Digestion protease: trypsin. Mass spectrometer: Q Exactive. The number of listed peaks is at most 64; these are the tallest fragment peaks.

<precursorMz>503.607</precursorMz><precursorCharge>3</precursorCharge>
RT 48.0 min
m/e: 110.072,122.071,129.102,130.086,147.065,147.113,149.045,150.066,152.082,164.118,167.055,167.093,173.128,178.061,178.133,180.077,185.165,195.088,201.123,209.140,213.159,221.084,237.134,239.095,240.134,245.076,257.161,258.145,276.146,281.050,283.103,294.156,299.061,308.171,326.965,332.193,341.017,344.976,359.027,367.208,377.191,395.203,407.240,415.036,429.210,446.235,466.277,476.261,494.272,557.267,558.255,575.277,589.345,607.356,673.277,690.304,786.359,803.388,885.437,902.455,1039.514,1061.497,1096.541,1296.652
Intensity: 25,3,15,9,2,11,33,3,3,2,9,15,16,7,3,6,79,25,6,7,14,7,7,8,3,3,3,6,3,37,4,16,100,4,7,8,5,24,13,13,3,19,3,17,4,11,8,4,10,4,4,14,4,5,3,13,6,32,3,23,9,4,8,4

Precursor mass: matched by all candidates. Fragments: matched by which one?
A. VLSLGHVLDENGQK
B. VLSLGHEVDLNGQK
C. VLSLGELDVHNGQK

(A)
Matched b and y ions per candidate: 12 for A, 9 for B and 7 for C.

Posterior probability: 99%
Fragment annotation: H immonium (110.07); y1-H2O (129.10); y1-NH3 (130.09); y1 (147.11); a2 (185.17); b2 (213.16); y2-H2O (257.16); y2-NH3 (258.15); internal GHV (294.16); internal LGH (308.17); y3 (332.19); internal SLGH (395.20); internal LGHV (407.24); y4-NH3 (429.21); y4 (446.24); y5-H2O (557.27); y5-NH3 (558.26); y5 (575.28); b6-H2O (589.35); b6 (607.36); y6-NH3 (673.28); y6 (690.30); y7-NH3 (786.36); y7 (803.39); y8-NH3 (885.44); y8 (902.46); y9 (1039.51); y10 (1096.54); y12 (1296.65)